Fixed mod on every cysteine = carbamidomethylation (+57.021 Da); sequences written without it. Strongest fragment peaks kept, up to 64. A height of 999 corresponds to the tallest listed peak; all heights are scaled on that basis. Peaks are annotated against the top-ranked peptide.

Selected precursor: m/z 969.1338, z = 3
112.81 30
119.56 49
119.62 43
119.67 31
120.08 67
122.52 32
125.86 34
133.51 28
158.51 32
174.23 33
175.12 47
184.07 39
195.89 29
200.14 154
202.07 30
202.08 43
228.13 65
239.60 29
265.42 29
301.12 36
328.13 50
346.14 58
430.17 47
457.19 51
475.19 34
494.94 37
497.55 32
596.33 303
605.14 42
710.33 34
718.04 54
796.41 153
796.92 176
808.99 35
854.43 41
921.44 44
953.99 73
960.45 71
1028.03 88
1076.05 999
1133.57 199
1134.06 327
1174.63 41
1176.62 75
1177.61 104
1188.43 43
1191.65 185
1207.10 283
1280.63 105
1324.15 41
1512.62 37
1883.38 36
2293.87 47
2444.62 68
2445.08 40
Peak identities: 1076.05 = y18++, 1134.06 = y19++ 13C, 596.33 = y10++, 1207.10 = y20++, 1133.57 = y19++, 1191.65 = y10, 796.92 = y13++ 13C, 796.41 = y13++, 1280.63 = y21++, 953.99 = y16++, 120.08 = Imm-F, 346.14 = b4, 328.13 = b4-H2O, 175.12 = y1, 202.08 = internal SN, 1174.63 = y10-NH3, 1324.15 = y22++, 184.07 = internal SN-H2O, 475.19 = b5-H2O
Match: GSNSFFDPFSLDVWDPLREFSSLSR
Conf.: 90%
Modified residues: none | Chemical formula: C133H189N33O41 | Calculated mass: 2904.3719 Da | Bond coverage: 9 of 24 | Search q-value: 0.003 | Observed mass: 2904.380 Da

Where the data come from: Recorded for this sample: organism: Brassica napus; material: rapeseed protein isolate; extract: alkaline extraction, acid precipitation, soluble at pH 7.2, ultrafiltration 3 kDa. enzyme=trypsin. Instrument = Orbitrap Exploris 480; fragmentation = HCD.